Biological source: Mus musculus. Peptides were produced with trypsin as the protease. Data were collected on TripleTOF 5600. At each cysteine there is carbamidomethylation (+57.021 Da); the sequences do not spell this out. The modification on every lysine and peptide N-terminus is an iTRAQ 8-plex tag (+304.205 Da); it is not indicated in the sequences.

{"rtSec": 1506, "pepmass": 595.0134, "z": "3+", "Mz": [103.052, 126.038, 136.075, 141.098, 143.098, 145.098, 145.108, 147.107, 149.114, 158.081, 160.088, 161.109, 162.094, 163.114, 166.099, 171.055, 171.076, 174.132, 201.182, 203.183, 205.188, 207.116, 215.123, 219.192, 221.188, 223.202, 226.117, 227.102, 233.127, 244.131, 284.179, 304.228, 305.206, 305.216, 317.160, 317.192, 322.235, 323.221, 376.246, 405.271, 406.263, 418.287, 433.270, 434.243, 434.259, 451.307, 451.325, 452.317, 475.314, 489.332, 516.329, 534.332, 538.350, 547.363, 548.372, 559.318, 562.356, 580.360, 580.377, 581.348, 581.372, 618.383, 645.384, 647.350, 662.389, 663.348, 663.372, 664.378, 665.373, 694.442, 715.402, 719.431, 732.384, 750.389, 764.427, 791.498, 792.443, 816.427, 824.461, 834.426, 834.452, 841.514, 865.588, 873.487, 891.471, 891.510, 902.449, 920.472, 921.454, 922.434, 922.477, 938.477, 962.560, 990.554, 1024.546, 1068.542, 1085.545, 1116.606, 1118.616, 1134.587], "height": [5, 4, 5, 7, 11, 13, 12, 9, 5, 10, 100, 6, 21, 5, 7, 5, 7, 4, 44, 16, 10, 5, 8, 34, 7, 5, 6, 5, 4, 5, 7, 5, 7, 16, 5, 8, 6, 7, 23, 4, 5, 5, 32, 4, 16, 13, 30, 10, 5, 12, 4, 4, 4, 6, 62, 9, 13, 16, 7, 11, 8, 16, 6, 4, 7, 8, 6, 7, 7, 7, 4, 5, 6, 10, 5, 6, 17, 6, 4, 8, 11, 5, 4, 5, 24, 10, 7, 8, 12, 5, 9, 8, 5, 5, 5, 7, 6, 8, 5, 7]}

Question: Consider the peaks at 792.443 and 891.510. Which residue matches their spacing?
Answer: That is a gap of 99.067, so it matches valine (V) (residue mass 99.068).

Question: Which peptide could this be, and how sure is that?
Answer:
1. LGSTEVASSVPK [0.98]

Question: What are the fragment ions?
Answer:
| m/z | ion |
|---|---|
| 451.325 | y1 +K |
| 548.372 | y2 +P |
| 475.314 | b2 +LG |
| 562.356 | b3 +S |
| 792.443 | b5 +TE |
| 891.510 | b6 +V |
| 962.560 | b7 +A |
| 645.384 | b4-18 |
| 873.487 | b6-18 |
| 1118.616 | b9-18 |

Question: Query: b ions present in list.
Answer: b2, b3, b5, b6 and b7.